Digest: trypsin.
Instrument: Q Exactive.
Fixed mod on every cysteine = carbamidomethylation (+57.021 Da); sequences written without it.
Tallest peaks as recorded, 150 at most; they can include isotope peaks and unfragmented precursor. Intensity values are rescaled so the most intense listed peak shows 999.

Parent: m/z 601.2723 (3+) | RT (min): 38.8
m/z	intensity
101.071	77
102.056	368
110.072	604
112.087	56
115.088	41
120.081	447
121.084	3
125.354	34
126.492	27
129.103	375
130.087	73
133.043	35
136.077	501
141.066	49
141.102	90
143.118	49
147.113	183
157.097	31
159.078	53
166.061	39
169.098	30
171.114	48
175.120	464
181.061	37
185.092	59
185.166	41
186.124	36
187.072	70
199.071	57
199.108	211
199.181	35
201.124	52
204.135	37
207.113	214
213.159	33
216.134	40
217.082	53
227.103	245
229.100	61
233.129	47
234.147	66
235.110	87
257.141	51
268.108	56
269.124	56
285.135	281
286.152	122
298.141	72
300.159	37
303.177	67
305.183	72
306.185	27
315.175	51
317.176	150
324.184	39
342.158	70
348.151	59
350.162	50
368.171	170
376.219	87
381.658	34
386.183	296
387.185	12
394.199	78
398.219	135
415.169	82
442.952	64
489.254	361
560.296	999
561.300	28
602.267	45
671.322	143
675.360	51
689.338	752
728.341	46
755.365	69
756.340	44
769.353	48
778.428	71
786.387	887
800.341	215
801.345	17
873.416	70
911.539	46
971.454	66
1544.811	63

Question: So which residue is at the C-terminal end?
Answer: That is arginine (R).

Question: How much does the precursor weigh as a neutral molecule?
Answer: Using (m/z − 1.00728) × 3, the mass is 1800.795 Da.

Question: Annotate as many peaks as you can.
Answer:
m/z 175.12: y1 +R
m/z 303.18: y2 +Q
m/z 489.25: y3 +W
m/z 560.30: y4 +A
m/z 689.34: y5 +E
m/z 786.39: y6 +P
m/z 873.42: y7 +S
m/z 386.18: b3 +FTH
m/z 800.34: b7
m/z 286.15: y2-NH3
m/z 671.32: y5-H2O
m/z 769.35: y6-NH3
m/z 368.17: b3-H2O
m/z 157.10: SP-CO internal
m/z 159.08: GE-CO internal
m/z 185.09: SP internal
m/z 187.07: GE internal
m/z 199.07: ES-H2O internal
m/z 199.11: PE-CO internal
m/z 217.08: ES internal
m/z 227.10: PE internal
m/z 229.10: PM internal
m/z 298.14: PEA internal
m/z 415.17: PMGE internal
m/z 101.07: imm. Q
m/z 102.06: imm. E
m/z 110.07: imm. H
m/z 112.09: imm. R-NH3
m/z 120.08: imm. F
m/z 121.08: imm. F isotope
m/z 387.19: b3 isotope
m/z 561.30: y4 isotope
m/z 801.35: b7 isotope

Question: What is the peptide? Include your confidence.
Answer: FTHPMGEESPEAWQR - highly likely, 95%
Probably mixed in: FHLQDSALDGKQNASDADIAASK (4+), giving y1 147.11, y2 234.15, b2 285.14, y3 305.18, y4 376.22, b3 398.22, b6 728.34